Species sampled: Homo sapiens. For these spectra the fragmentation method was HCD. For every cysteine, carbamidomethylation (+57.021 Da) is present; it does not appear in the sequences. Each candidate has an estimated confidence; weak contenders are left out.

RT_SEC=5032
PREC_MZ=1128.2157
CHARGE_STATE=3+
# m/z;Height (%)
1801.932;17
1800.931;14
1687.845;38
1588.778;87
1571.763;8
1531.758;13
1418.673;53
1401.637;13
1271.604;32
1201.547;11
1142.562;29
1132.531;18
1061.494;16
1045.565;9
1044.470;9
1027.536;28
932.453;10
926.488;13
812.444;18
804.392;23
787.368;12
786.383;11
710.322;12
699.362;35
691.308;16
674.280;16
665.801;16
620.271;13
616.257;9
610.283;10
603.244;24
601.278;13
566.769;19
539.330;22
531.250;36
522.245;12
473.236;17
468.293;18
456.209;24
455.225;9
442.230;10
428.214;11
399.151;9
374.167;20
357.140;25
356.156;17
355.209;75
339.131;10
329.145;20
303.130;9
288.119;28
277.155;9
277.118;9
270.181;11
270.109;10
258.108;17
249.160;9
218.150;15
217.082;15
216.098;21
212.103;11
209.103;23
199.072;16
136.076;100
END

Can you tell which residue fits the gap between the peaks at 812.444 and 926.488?
The step is 114.044; asparagine (N) has residue mass 114.043 and matches it.

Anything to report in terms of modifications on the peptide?
Affirmative: oxidation on M6.

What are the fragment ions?
y2 at 218.150 | y3 at 355.209 | y4 at 468.293 | y5 at 539.330 | y6 at 699.362 | y7 at 812.444 | y8 at 926.488 | y9 at 1027.536 | y10 at 1142.562 | y11 at 1271.604 | y12 at 1418.673 | y13 at 1531.758 | y14 at 1588.778 | y15 at 1687.845 | y16 at 1800.931 | b2 at 216.098 | b3 at 303.130 | b4 at 374.167 | b5 at 473.236 | b6 at 620.271 | b7 at 691.308 | b8 at 804.392 | b9 at 932.453 | b10 at 1061.494 | b11 at 1132.531 | y14-17 at 1571.763 | b2-17 at 199.072 | b4-18 at 356.156 | b4-17 at 357.140 | b5-18 at 455.225 | b5-17 at 456.209 | b6-17 at 603.244 | b7-17 at 674.280 | b8-18 at 786.383 | b8-17 at 787.368 | b10-17 at 1044.470 | b12-18 at 1201.547 | b14-18 at 1401.637 | internal-HA at 209.103 | internal-SE at 217.082 | internal-YL-28 at 249.160 | internal-QE at 258.108 | internal-EAS-18 at 270.109 | internal-LVG at 270.181 | internal-FE at 277.118 | internal-YL at 277.155 | internal-EAS at 288.119 | internal-QEA at 329.145 | internal-ALQE at 442.230 | immonium Y at 136.076 | y16 isotope at 1801.932

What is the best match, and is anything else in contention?
QSSAVM(+15.99)ALQEASEAYLVGLFEDTNLCAIHAK (very strong)